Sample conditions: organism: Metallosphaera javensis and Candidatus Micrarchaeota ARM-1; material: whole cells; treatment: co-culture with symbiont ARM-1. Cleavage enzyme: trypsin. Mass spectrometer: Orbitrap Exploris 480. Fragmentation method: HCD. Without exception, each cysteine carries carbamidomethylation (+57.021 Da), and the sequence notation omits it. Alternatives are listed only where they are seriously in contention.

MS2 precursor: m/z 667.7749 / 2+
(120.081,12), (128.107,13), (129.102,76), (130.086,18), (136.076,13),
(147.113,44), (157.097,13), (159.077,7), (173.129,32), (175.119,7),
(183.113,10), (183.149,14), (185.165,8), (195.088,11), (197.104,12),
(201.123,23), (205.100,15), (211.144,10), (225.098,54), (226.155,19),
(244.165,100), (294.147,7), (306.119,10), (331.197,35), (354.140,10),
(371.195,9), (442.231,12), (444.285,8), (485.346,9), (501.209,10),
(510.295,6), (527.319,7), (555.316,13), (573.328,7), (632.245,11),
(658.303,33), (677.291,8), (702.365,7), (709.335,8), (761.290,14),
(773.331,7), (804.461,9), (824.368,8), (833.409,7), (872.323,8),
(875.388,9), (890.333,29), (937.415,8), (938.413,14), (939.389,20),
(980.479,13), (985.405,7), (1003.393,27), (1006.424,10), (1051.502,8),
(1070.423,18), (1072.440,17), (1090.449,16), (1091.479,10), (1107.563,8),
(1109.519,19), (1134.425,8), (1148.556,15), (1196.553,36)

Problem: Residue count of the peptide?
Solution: 11 amino acid residues.

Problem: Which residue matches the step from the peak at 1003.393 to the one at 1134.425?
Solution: Gap of 131.032 observed, consistent with residue mass 131.040 for methionine (M).

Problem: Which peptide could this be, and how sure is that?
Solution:
* VTMDDFM(+15.99)NAM(+15.99)K, 0.99

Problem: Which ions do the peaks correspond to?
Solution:
147.113	y1 +K
294.147	y2 +M(+15.99)
773.331	y6
1003.393	y8 +DD
1134.425	y9 +M
201.123	b2 +VT
129.102	y1-H2O
130.086	y1-NH3
709.335	y6-CH4SO
939.389	y8-CH4SO
1070.423	y9-CH4SO
183.113	b2-H2O
173.129	a2
120.081	immonium F